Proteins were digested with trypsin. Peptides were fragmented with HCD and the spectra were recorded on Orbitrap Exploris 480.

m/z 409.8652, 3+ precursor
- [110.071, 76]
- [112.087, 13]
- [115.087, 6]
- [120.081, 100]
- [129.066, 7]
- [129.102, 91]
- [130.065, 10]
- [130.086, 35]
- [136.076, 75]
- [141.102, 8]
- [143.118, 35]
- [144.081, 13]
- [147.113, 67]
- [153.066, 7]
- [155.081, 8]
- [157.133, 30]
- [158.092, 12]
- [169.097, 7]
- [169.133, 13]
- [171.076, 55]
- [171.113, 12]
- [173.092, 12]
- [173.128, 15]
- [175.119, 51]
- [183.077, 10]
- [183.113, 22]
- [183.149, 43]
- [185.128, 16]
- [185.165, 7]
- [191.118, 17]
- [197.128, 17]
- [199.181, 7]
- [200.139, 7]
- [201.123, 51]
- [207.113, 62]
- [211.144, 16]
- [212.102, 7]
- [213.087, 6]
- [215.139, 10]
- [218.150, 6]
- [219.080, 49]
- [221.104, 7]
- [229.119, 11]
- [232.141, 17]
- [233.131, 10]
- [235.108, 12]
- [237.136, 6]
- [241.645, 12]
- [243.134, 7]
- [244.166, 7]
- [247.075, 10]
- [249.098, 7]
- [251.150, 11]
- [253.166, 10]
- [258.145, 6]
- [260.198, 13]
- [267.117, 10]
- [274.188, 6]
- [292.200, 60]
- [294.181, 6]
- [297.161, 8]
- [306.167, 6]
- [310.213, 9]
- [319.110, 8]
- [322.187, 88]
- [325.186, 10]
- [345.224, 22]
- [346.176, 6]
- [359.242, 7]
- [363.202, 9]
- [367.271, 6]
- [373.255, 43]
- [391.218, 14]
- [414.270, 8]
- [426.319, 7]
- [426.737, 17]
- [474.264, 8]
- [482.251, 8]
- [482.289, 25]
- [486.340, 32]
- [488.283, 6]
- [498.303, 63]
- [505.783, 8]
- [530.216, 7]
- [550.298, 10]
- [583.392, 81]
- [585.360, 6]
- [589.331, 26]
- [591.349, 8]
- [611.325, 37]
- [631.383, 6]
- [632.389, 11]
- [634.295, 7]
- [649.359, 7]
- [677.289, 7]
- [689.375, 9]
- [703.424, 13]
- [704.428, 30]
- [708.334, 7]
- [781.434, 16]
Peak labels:
175.119: y1
232.141: y2
345.224: y3
482.289: y4
241.645: y4²⁺
611.325: y5
306.167: y5²⁺
781.434: y7
391.218: y7²⁺
426.737: y8²⁺
247.075: b2
158.092: y1-NH3
233.131: y4-NH3²⁺
297.161: y5-H2O²⁺
482.251: y9-H2O²⁺
219.080: a2
110.071: immonium H
112.087: immonium R-NH3
Shortlist:
  DMEAGIEHLGR: very high
Modified residues: none
Molecular formula: C50H82N16O18S
Theoretical neutral mass: 1226.5714 Da
Mass error: +2.0 ppm
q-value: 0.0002
Taxon: Dehalobacter restrictus
Peptide ends: one end was not made by the enzyme
Residues whose order the peaks leave open: D1-M2, G5-I6